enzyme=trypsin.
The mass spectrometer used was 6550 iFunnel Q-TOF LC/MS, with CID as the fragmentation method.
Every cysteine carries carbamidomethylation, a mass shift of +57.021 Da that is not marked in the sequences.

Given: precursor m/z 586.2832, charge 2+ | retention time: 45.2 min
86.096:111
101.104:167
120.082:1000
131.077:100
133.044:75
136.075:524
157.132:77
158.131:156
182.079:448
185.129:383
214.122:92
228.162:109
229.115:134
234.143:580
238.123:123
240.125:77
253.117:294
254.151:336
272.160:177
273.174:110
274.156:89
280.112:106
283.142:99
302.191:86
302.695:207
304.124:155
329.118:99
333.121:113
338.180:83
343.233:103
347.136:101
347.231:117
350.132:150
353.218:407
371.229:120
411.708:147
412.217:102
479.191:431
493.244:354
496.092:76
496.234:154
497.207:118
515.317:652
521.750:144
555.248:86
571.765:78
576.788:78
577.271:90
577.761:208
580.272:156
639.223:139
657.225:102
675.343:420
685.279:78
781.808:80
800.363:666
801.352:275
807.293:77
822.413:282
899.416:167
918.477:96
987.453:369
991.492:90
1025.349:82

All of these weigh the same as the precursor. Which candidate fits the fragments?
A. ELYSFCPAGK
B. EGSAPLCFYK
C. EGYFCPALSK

C, namely EGYFCPALSK. Count the b and y ions that match: 1 for A, 2 for B and 12 for C.

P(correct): 90%
What each peak is: imm. L/I = 86.096, imm. F = 120.082, imm. Y = 136.075, AL-CO internal = 157.132, AL internal = 185.129, y2 = 234.143, ALS internal = 272.160, y6^2 = 338.180, y3 = 347.231, b3 = 350.132, y7^2 = 411.708, b4-H2O = 479.191, y8^2 = 493.244, b4 = 497.207, y5 = 515.317, y9^2 = 521.750, parent-H2O^2 = 577.271, parent-NH3^2 = 577.761, b5-H2O = 639.223, b5 = 657.225, y6 = 675.343, b7-H2O = 807.293, y7 = 822.413